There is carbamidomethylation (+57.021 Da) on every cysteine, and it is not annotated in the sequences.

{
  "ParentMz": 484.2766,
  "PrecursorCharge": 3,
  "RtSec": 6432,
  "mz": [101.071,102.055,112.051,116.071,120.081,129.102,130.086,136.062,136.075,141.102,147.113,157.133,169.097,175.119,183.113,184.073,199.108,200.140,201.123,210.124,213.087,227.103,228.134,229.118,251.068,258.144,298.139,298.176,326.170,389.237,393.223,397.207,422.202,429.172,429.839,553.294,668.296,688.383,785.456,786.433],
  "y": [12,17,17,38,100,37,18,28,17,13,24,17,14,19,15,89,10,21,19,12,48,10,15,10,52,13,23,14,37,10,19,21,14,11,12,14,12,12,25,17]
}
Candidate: QVPDILPAEVLEK (99%)
Molecular formula: C66H111N15O21
Calculated mass: 1449.8079 Da
Bonds covered: 6 of 12
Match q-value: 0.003
Protein match: NAD(P)H dehydrogenase (quinone) (D9Q98_006859, A0A9D4TIZ9)
Residues: 39-51
Measured neutral mass: 1449.808 Da
Peptide ends: one end was not made by the enzyme
Explained peaks:
101.071 a1
102.055 imm E
129.102 y1-H2O
130.086 y1-NH3
147.113 y1
200.140 a2
210.124 b2-H2O
228.134 b2
258.144 y2-H2O
298.139 int PAE
326.170 int PDI
389.237 y3
393.223 y7 2+
397.207 int PAEV
422.202 b4-H2O
553.294 b5
688.383 y6
785.456 y7

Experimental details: The sample is from Chlorella vulgaris. Sample conditions: material: whole cells; treatment: spark discharge; extract: pellet; time: directly processed. Digestion of the proteins employed trypsin. Mass spectrometer: Q Exactive. Fragmentation method: HCD.